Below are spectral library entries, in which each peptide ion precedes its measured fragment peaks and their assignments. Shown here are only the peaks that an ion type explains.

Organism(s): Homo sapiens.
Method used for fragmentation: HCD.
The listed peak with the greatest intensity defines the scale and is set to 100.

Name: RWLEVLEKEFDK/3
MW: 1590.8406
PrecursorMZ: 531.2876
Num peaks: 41
120.081 8 imm(F)
129.102 34 y1-H2O
130.087 17 y1-NH3
147.113 18 y1
213.160 2 VL internal
215.140 3 LE-CO internal
240.134 14 EK-H2O internal
243.135 2 LE internal
258.146 3 EK internal
262.140 10 y2
325.164 2 y5-NH3²⁺
343.188 2 b2
389.192 2 y6-H2O²⁺
409.209 14 y3
428.277 7 a3
429.213 2 WLE internal
454.739 6 y7²⁺
456.273 17 b3
500.274 2 LEKE internal
504.272 6 y8²⁺
520.241 19 y4-H2O
538.252 18 y4
557.318 14 a4
568.290 2 b4-NH3
583.319 9 b9-H2O²⁺
585.315 100 b4
592.326 6 b9²⁺
648.333 3 y5-H2O
656.388 15 a5
666.346 23 y5
684.383 60 b5
723.379 2 b11²⁺
723.879 2 b11²⁺ isotope
769.478 11 a6
777.379 12 y6-H2O
795.389 17 y6
797.470 22 b6
890.470 2 y7-H2O
898.518 7 a7
908.472 12 y7
926.512 16 b7
Assignment confidence: 99%

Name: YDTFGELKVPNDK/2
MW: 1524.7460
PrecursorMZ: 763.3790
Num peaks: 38
120.081 45 imm(F)
129.103 32 y1-H2O
130.087 10 y1-NH3
136.076 37 imm(Y)
147.113 23 y1
197.129 6 VP internal
212.104 6 PN internal
221.129 14 TF-CO internal
242.187 5 LK internal
249.124 6 TF internal
251.103 12 a2
262.140 13 y2
279.098 43 b2
288.135 25 TFG-H2O internal
306.144 9 TFG internal
327.130 10 PND internal
334.141 6 FGE internal
362.136 16 b3-H2O
376.183 7 y3
380.146 24 b3
455.225 7 y4-H2O
456.207 7 y4-NH3
473.236 100 y4
500.275 6 y9²⁺
572.306 24 y5
573.812 14 y10²⁺
624.336 26 y11²⁺
681.849 8 y12²⁺
700.399 16 y6
713.278 5 b6
754.373 9 precursor-H2O²⁺
813.484 17 y7
826.364 5 b7
942.527 7 y8
999.548 33 y9
1035.522 8 b9-H2O
1053.527 22 b9
1146.619 12 y10
Assignment confidence: 99%

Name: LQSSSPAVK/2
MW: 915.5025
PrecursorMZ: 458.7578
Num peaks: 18
129.102 8 y1-H2O
130.086 2 y1-NH3
147.113 7 y1
169.097 3 PA internal
171.113 2 AV internal
225.123 15 b2-NH3
242.149 25 b2
246.181 3 y2
268.166 2 PAV internal
329.181 2 b3
393.211 16 y8-H2O²⁺
414.271 23 y4
501.303 2 y5
588.334 10 y6
657.350 2 y7-H2O
675.366 100 y7
786.398 20 y8-NH3
803.426 8 y8
Assignment confidence: 99%

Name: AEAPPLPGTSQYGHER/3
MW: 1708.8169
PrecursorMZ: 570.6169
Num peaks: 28
110.071 13 imm(H)
127.086 7 PG-CO internal
136.075 100 imm(Y)
141.102 23 AP-CO internal
155.081 21 PG internal
169.097 14 AP internal
173.092 44 a2
175.119 17 y1
183.148 28 PL-CO internal
195.112 4 PP internal
201.086 71 b2
211.143 11 PL internal
249.624 4 y4²⁺
266.149 7 APP internal
272.123 11 b3
308.196 17 PPL internal
480.240 36 y13³⁺
498.242 13 y4
557.256 8 y10-H2O²⁺
557.752 9 y10-NH3²⁺
566.261 86 y10²⁺
622.807 4 y11²⁺
661.303 17 y5
671.329 8 y12²⁺
719.859 56 y13²⁺
876.390 4 y7
1131.516 41 y10
1341.648 4 y12
Assignment confidence: 90%

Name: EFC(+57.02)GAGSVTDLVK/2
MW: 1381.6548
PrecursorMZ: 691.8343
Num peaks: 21
120.081 12 imm(F)
129.101 7 y1-H2O
130.086 9 y1-NH3
133.043 80 imm(C(cam))
147.113 30 y1
218.059 7 C(+57.02)G internal
246.181 13 y2
249.123 48 a2
259.107 23 b2-H2O
277.118 10 b2
289.096 28 C(+57.02)GA internal
419.139 41 b3-H2O
476.161 27 b4-H2O
553.781 12 y11²⁺
575.340 14 y5
674.407 12 y6
761.435 14 y7
818.461 100 y8
889.490 10 y9
946.516 72 y10
1106.537 28 y11
Assignment confidence: 99%